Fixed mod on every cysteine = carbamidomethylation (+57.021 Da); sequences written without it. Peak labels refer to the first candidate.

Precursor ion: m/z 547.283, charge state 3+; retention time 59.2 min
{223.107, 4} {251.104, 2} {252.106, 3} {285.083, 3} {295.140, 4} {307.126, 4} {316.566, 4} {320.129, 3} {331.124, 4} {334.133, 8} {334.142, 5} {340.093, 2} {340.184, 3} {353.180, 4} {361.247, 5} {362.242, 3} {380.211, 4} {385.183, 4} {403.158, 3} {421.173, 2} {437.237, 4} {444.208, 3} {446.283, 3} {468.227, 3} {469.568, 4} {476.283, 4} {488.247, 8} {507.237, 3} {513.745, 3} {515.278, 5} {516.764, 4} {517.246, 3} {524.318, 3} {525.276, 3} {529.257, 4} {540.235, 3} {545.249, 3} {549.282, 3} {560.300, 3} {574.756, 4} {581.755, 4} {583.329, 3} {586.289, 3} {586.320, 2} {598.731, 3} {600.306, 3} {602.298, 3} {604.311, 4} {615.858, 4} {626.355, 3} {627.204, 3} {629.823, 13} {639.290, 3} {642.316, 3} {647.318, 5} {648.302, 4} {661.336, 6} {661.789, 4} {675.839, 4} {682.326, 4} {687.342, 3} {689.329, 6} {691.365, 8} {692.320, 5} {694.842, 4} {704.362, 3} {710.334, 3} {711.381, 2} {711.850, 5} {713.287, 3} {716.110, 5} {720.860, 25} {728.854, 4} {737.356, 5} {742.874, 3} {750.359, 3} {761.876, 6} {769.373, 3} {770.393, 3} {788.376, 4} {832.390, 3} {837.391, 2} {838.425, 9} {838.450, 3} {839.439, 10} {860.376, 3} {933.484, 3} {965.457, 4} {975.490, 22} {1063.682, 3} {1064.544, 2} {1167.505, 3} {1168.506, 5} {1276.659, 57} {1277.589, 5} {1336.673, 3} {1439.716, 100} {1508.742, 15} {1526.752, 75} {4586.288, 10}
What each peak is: 223.107 -> SY-CO internal, 251.104 -> SY internal, 331.124 -> TDN internal, 361.247 -> y3, 444.208 -> TDNL internal, 488.247 -> y8^2+, 516.764 -> b9-H2O^2+, 586.320 -> y10-H2O^2+, 629.823 -> y11-H2O^2+, 691.365 -> y6, 711.850 -> y12-NH3^2+, 838.425 -> y7, 975.490 -> y8, 1276.659 -> y11, 1439.716 -> y12, 1508.742 -> y13-H2O, 1526.752 -> y13
Sequence: LSYSTLHFTDNLTK (prob. 99%)
Mods: none
Calculated mass: 1638.8253 Da
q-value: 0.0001
Protein: TonB-dependent transporter Oar-like beta-barrel domain-containing protein (Fjoh_3841, A5FD66)
Protein positions: 485-498
Taxon: Flavobacterium johnsoniae
Precursor neutral mass: 1638.827 Da

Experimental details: Source organism: Flavobacterium johnsoniae. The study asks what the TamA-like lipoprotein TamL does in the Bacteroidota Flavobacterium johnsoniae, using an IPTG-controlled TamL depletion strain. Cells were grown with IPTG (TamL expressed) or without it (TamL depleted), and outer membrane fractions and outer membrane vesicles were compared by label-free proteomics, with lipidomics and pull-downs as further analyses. The sample: medium: CYE medium. Proteins were cut into peptides with trypsin. Instrument: timsTOF Pro.